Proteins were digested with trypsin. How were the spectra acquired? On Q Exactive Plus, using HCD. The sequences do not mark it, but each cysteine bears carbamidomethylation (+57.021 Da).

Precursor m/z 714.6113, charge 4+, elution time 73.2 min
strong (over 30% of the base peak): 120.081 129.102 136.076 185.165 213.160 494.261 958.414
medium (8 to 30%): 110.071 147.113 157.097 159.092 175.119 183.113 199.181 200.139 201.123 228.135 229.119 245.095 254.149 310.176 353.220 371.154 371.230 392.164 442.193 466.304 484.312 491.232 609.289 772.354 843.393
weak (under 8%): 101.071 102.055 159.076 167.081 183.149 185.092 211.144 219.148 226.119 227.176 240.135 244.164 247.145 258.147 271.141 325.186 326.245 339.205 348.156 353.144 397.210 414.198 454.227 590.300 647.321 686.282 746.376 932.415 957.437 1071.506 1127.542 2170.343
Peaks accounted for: y4 494.261 | a2 185.165 | b2 213.160 | F immonium 120.081 | Y immonium 136.076 | y1-H2O 129.102 | y8 958.414 | y7 843.393 | int IS 201.123 | int PSAD 371.154 | y5 609.289 | int LD 229.119 | y6 772.354 | int PM(+15.99) 245.095 | int PM(+15.99)FV 491.232 | int IS-H2O 183.113 | int NL 228.135 | int PSADA 442.193 | y2 310.176 | y1 147.113 | int PM(+15.99)F 392.164 | int NL-CO 200.139 | int VG 157.097 | b5 484.312 | int II-CO 199.181 | b5-H2O 466.304 | int SA 159.076 | int GVN 271.141 | y9 1071.506 | int PM(+15.99)FVVG 647.321 | int PM(+15.99)FVV 590.300 | b3 326.245 | int PS-H2O 167.081 | int PS 185.092 | int FV-CO 219.148 | int PSY 348.156 | int II 227.176 | int FV 247.145 | y3 397.210 | int NLDA 414.198
Sequence: VIISAPSADAPM(+15.99)FVVGVNLDAYDPSYK
Chance of being right: 90%
Modifications: oxidation on M12; Monoisotopic mass: 2854.4099 Da; Precursor mass error: +2.2 ppm; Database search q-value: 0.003; Protein: Glyceraldehyde-3-phosphate dehydrogenase (R4J9E2); Order not fixed by the main ion series: V1-I2, S4-A5, P6-N18